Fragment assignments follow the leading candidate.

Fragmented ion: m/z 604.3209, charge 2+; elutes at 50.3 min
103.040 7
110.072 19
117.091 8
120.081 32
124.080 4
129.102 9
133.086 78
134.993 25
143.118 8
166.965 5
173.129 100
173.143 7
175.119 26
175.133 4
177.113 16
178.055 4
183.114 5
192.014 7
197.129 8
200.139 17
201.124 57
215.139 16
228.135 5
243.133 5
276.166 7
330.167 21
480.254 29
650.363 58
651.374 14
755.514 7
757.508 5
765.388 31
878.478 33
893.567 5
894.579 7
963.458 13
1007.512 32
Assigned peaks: y1 +R = 175.119; y2 +T = 276.166; y4 +GF = 480.254; y6 +GL = 650.363; y7 +D = 765.388; y8 +L = 878.478; y9 +E = 1007.512; b2 +SL = 201.124; b3 +E = 330.167; b2-H2O = 183.114; a2 = 173.129; int(LE-CO) = 215.139; int(GLG) = 228.135; int(LE) = 243.133; imm F = 120.081
First choice: SLELDGLGFTR, probability 99%
Modifications: none | Molecular formula: C53H86N14O18 | Precursor error: +2.3 ppm | From protein: Origin recognition complex subunit 1 (Orc1, Q9Z1N2) | Protein positions: 234-244 | Organism: Mus musculus | Observed mass: 1206.627 Da | Order not shown by the fragments: S1-L2, G6-L7, G8-F9

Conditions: The sample was obtained from Mus musculus. Experimental condition: material: embryonic stem cells; silac mix: Tet1 FLAG IP (light) vs empty vector IP (heavy). Cleavage enzyme: trypsin. These are HCD spectra acquired on LTQ Orbitrap Velos.